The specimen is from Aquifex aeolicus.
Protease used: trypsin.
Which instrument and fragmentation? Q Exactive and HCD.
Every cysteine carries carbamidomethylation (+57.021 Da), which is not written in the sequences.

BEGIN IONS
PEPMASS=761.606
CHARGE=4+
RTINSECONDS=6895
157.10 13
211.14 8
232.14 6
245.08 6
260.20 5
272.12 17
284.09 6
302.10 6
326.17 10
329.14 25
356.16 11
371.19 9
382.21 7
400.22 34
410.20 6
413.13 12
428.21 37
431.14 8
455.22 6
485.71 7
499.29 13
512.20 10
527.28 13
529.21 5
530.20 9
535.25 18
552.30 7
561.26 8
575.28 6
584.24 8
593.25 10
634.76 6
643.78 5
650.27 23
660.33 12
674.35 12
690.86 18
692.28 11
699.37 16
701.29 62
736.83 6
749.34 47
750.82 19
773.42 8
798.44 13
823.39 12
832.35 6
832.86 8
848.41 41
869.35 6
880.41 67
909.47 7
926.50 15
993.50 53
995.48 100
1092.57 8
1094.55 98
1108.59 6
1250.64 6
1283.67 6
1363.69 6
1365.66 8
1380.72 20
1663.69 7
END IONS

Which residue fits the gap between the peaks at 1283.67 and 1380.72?
Subtraction gives 97.05, which matches the residue mass of proline (P) (97.05).

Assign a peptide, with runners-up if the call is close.
HYHNTTDTSQTDVYPSGNVQVFYELK
Probability correct: 99%

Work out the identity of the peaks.
260.20 y2
552.30 y4
699.37 y5
798.44 y6
926.50 y7
1283.67 y11
1380.72 y12
690.86 y12 2+
869.35 b7
485.71 b8 2+
529.21 b9 2+
593.25 b10 2+
643.78 b11 2+
701.29 b12 2+
750.82 b13 2+
1663.69 b14
832.35 b14 2+
749.34 b20 3+
909.47 y7-NH3
1363.69 y12-NH3
584.24 b10-H2O 2+
634.76 b11-H2O 2+
692.28 b12-H2O 2+
356.16 int(PSGN)
455.22 int(PSGNV)
832.86 b14 2+ iso1